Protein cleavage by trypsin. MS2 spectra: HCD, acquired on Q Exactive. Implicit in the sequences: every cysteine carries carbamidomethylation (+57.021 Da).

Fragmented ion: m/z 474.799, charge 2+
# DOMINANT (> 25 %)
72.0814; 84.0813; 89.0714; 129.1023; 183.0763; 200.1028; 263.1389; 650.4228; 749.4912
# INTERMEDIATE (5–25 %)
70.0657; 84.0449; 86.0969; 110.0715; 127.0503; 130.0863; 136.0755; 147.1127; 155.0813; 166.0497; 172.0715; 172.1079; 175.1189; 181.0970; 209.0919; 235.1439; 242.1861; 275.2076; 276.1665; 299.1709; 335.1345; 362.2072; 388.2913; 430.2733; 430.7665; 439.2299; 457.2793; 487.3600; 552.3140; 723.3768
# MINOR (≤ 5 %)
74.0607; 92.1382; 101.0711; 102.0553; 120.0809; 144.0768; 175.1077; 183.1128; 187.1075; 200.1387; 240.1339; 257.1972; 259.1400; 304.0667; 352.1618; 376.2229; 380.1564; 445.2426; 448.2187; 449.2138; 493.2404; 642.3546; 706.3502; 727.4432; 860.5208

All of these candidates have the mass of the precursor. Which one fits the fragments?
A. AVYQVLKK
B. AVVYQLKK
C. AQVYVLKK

The peptide is AQVYVLKK (C).

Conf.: secure, 99%
Assignments: b2 (200.1028); y1-H2O (129.1023); b2-NH3 (183.0763); immonium K-NH3 (84.0813); y6 (749.4912); immonium V (72.0814); internal VY (263.1389); y5 (650.4228); y1 (147.1127); internal LK (242.1861); y2 (275.2076); immonium L/I (86.0969); y1-NH3 (130.0863); immonium Y (136.0755); internal VYV (362.2072); y3 (388.2913); y7-NH3^2 (430.7665); b3 (299.1709); internal VY-CO (235.1439); y4 (487.3600); a2 (172.1079); immonium Q-NH3 (84.0449); y7-NH3 (860.5208); y2-H2O (257.1972); internal YVL (376.2229); immonium Q (101.0711)